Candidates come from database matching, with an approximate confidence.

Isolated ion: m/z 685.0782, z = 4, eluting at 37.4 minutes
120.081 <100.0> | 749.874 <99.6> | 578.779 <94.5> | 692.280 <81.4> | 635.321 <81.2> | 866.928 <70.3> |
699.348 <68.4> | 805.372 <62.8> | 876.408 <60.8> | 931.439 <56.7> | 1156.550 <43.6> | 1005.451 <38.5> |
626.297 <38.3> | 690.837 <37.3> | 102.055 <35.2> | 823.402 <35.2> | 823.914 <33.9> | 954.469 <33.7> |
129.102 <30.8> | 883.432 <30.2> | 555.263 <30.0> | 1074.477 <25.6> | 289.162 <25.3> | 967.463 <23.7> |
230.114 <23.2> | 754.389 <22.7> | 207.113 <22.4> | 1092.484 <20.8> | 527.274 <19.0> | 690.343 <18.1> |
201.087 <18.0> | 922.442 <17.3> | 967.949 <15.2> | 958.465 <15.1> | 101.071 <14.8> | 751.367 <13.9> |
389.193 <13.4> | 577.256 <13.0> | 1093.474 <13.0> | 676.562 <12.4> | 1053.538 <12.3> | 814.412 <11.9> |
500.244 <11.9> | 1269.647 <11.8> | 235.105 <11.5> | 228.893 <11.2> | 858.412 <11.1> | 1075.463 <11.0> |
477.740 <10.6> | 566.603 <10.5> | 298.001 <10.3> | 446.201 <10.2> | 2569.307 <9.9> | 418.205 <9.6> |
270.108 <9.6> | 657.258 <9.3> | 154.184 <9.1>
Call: KEGFDDIAESFTQICVAEKAHENR [0.99]
Monoisotopic mass: 2736.2813 Da
Mass error: +0.9 ppm
Matched intensity: 86%
Bonds covered: 18 of 23
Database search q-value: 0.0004
Protein: Rubrerythrin family protein (CPZ25_016520, A0A4P9CB56)
Location: 117-140
Species: Eubacterium maltosivorans
Observed mass: 2736.284 Da
What each peak is: 101.071 is immonium Q; 102.055 is immonium E; 120.081 is immonium F; 201.087 is internal-AE; 207.113 is internal-SF-CO; 230.114 is internal-TQ; 235.105 is internal-SF; 289.162 is y2; 418.205 is y3; 477.740 is y8^2; 500.244 is y13^3; 527.274 is y9^2; 555.263 is y4; 577.256 is b5; 578.779 is y10^2; 626.297 is y5; 635.321 is y11^2; 690.343 is y12-H2O^2; 690.837 is y12-NH3^2; 692.280 is b6; 699.348 is y12^2; 749.874 is y13^2; 754.389 is y6; 805.372 is b7; 814.412 is y14-H2O^2; 823.402 is y14^2; 858.412 is b8-H2O; 866.928 is y15^2; 876.408 is b8; 883.432 is y7; 922.442 is y16-H2O^2; 931.439 is y16^2; 954.469 is y8; 958.465 is y17-NH3^2; 1005.451 is b9; 1053.538 is y9; 1074.477 is b10-H2O; 1075.463 is b10-NH3; 1092.484 is b10; 1156.550 is y10; 1269.647 is y11

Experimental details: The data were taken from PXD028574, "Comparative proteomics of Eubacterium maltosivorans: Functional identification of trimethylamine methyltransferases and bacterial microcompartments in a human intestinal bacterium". Source species: Eubacterium maltosivorans. Eubacterium maltosivorans, a human gut bacterium, was grown on different quaternary amines (carnitine, choline, betaine) and a further condition to identify proteins such as trimethylamine methyltransferases and bacterial microcompartment proteins involved in their degradation. Each condition was done in two biological replicates and analysed by shotgun proteomics. Recorded for this sample: material: cells; medium: basal medium with 2.5 g/L peptone and 2.5 g/L yeast extract; treatment: betaine; dose: 20 mM; time: late exponential phase. Protein digestion was performed with trypsin. Spectra were recorded on Orbitrap Exploris 480 using HCD fragmentation.